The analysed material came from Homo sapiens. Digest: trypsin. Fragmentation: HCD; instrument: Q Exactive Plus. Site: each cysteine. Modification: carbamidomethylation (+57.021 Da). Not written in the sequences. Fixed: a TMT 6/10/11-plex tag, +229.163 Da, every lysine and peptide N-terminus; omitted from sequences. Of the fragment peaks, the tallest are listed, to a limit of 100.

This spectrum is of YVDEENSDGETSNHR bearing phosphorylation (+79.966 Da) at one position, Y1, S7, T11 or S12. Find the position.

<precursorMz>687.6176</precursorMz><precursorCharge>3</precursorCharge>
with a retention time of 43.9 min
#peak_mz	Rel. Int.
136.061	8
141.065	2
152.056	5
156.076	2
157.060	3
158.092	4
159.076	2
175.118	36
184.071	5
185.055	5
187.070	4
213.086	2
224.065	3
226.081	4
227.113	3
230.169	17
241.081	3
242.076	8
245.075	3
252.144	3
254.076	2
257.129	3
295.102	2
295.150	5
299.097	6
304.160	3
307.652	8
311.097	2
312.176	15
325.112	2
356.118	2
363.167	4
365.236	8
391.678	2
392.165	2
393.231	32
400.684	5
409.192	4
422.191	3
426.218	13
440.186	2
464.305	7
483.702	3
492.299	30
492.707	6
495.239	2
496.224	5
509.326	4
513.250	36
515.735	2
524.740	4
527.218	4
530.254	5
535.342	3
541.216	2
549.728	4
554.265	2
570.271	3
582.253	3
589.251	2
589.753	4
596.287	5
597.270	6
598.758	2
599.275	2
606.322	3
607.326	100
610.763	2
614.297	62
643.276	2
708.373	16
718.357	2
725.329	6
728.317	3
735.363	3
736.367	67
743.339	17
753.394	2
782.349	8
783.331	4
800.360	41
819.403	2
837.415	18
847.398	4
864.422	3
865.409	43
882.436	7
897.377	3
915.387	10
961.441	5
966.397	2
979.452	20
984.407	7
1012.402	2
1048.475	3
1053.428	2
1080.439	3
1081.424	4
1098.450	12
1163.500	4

S7, not T11, is consistent with y5 at 614.297, y6 at 743.339 and y7 at 800.360. On the basis of y4 at 513.250, y5 at 614.297 and y7 at 800.360, the site that fits is S7, not S12. b3 at 607.326, b4 at 736.367 and b5 at 865.409 will fit S7 but will not fit Y1. So it is S7: YVDEENS[Phospho]DGETSNHR.

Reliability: almost certain
Annotated peaks: [(158.092, "y1-NH3"), (159.076, "int(GE-CO)"), (175.118, "y1"), (187.070, "int(GE)"), (230.169, "cleaved tag"), (245.075, "int(DE)"), (257.129, "y4^2"), (295.150, "y2-NH3"), (307.652, "y5^2"), (312.176, "y2"), (363.167, "y6-H2O^2"), (365.236, "a1"), (391.678, "y7-H2O^2"), (393.231, "b1"), (400.684, "y7^2"), (409.192, "y3-NH3"), (426.218, "y3"), (440.186, "int(TSNH)"), (464.305, "a2"), (492.299, "b2"), (492.707, "y9-H3PO4^2"), (495.239, "y4-H2O"), (496.224, "y4-NH3"), (513.250, "y4"), (549.728, "y10-H3PO4^2"), (596.287, "y5-H2O"), (597.270, "y5-NH3"), (607.326, "b3"), (614.297, "y5"), (708.373, "a4"), (718.357, "b4-H2O"), (725.329, "y6-H2O"), (736.367, "b4"), (743.339, "y6"), (782.349, "y7-H2O"), (783.331, "y7-NH3"), (800.360, "y7"), (837.415, "a5"), (847.398, "b5-H2O"), (865.409, "b5"), (897.377, "y8-H2O"), (915.387, "y8"), (961.441, "b6-H2O"), (979.452, "b6"), (984.407, "y9-H3PO4"), (1048.475, "b7-H3PO4"), (1098.450, "y10-H3PO4"), (1163.500, "b8-H3PO4")]